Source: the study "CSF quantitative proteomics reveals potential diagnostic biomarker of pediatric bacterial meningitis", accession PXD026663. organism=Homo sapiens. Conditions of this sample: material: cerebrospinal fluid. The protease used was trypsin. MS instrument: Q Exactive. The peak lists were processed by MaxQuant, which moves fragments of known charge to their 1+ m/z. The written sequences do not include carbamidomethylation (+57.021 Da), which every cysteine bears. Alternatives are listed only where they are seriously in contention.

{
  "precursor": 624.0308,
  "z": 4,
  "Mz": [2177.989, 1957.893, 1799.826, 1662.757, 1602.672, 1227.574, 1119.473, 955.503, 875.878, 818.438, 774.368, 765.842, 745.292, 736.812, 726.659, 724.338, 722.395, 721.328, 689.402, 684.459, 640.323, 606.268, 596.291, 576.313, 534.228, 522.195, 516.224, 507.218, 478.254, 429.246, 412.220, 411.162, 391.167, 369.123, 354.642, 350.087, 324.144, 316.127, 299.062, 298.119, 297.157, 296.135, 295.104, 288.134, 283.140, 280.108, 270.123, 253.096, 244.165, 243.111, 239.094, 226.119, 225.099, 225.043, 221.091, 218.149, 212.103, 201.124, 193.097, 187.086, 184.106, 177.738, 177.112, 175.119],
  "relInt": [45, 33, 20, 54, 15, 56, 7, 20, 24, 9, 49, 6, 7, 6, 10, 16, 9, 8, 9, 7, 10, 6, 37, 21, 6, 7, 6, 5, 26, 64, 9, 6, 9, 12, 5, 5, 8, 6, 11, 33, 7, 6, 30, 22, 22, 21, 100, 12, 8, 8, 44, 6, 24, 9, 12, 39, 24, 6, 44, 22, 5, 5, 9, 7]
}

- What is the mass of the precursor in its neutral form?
  Taking the proton mass 1.00728 off the m/z and then multiplying by 4 gives 2492.094 Da.

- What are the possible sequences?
  EWGYASHN[+0.9840]GPDHWHELFPNAK
How sure: strong, 95%

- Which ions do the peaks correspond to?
  y4+ 429.246
y14+ 1662.757
y13++ 774.368
y19+ 2177.989
y2+ 218.149
y17+ 1957.893
b2-H2O+ 298.119
y8++ 478.254
internal PNA 283.140
a2+ 288.134
y5+ 576.313
y15+ 1799.826
y8+ 955.503
y19+++ 726.659
y4-NH3+ 412.220
y7+ 818.438
y6+ 689.402
internal ASHN[+0.9840] 411.162
y2-NH3+ 201.124
internal ASH 296.135
b2+ 316.127

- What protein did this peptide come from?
  Carbonic anhydrase 3 (CA3, P07451), residues 4 to 24.